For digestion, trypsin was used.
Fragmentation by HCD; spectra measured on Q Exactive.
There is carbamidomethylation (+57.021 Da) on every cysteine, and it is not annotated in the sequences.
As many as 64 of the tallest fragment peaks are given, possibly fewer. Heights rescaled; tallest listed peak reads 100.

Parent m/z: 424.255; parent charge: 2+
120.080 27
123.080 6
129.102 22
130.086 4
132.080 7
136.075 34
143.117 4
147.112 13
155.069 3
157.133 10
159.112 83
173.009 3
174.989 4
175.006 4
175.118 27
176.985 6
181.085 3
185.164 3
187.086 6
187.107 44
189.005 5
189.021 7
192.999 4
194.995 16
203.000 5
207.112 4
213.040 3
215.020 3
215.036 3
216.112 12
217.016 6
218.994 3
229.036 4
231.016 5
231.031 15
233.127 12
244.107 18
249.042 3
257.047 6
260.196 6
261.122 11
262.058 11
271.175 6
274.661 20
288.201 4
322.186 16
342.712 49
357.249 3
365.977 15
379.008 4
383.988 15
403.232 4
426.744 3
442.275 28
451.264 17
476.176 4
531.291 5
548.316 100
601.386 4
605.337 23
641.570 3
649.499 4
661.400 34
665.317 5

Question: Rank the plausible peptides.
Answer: SVLPYLR 98%

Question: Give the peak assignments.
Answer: 175.118: y1; 288.201: y2; 451.264: y3; 548.316: y4; 274.661: y4++; 661.400: y5; 187.107: b2; 271.175: y2-NH3; 531.291: y4-NH3; 159.112: a2; 233.127: internal-PY-CO; 261.122: internal-PY; 136.075: Imm-Y

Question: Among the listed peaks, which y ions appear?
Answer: y1, y2, y3, y4 and y5.